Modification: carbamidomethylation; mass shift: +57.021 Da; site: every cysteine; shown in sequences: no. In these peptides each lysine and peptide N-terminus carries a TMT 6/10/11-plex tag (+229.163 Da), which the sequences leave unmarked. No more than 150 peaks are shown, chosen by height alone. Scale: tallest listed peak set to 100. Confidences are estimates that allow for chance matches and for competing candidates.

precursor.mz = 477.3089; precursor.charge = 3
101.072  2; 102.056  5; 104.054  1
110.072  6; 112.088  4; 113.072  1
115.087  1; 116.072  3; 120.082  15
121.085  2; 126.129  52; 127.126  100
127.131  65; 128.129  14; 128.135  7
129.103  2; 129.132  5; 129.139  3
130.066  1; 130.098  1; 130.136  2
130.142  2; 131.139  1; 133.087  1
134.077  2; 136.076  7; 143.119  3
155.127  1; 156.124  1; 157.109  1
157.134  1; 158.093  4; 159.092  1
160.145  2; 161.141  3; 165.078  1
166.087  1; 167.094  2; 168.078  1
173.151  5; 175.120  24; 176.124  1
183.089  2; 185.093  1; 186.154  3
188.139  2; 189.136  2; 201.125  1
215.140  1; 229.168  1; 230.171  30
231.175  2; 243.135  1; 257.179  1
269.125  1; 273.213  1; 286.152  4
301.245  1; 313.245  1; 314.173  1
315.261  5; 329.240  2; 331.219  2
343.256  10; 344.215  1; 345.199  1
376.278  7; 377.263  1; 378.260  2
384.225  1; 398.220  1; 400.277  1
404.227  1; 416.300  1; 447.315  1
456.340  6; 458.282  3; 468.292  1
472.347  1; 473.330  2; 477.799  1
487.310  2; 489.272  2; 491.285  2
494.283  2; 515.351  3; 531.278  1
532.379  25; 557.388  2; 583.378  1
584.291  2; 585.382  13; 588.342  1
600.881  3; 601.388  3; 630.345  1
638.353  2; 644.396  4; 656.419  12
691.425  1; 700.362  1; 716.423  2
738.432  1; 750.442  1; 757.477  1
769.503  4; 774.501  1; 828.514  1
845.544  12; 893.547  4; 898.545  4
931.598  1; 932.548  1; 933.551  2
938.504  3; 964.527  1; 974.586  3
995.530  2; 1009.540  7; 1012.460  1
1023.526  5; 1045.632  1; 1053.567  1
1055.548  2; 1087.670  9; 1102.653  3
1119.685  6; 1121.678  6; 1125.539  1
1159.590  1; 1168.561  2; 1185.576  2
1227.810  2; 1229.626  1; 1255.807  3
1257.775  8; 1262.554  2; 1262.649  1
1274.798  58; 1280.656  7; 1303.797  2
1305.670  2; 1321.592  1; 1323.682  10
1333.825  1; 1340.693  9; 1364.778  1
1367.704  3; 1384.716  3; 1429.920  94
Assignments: y1+ 175.120 | y2+ 532.379 | y4+ 774.501 | y5+ 845.544 | y6+ 974.586 | y7+ 1087.670 | b1+ 343.256 | b2+ 456.340 | b3+ 585.382 | b4+ 656.419 | b5+ 769.503 | b6+ 898.545 | b7+ 1255.807 | y1-H2O+ 157.109 | y1-NH3+ 158.093 | y2-NH3+ 515.351 | y3-NH3+ 644.396 | y4-NH3+ 757.477 | y5-NH3+ 828.514 | a1+ 315.261 | a3+ 557.388 | a7+ 1227.810 | precursor+ 1429.920 | IEA internal 314.173 | E immonium 102.056 | R-NH3 immonium 112.088 | cleaved tag 230.171 | tag reporter 126.129 | tag reporter 127.126 | tag reporter 127.131 | tag reporter 128.129 | tag reporter 128.135 | tag reporter 129.132 | tag reporter 129.139 | tag reporter 130.136 | tag reporter 130.142 | tag reporter 131.139 | y1+ isotope 176.124 | cleaved tag isotope 231.175
Ranked matches:
#1 IIEALEKR	high
Modified residues: only the fixed ones
Molecular formula: C59[13C]8H118N14[15N]2O17
Monoisotopic mass: 1428.9070 Da
Precursor mass error: -1.5 ppm
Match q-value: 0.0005
Species: Cupriavidus necator
Precursor neutral mass: 1428.905 Da
Residues whose order the peaks leave open: none

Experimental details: The sample was obtained from Cupriavidus necator H16. Experimental condition: strain: H16; material: cells. Enzymatic digestion was performed using trypsin. Instrument of acquisition: Q Exactive. Fragments with a clear isotope pattern were recalculated as singly charged ions.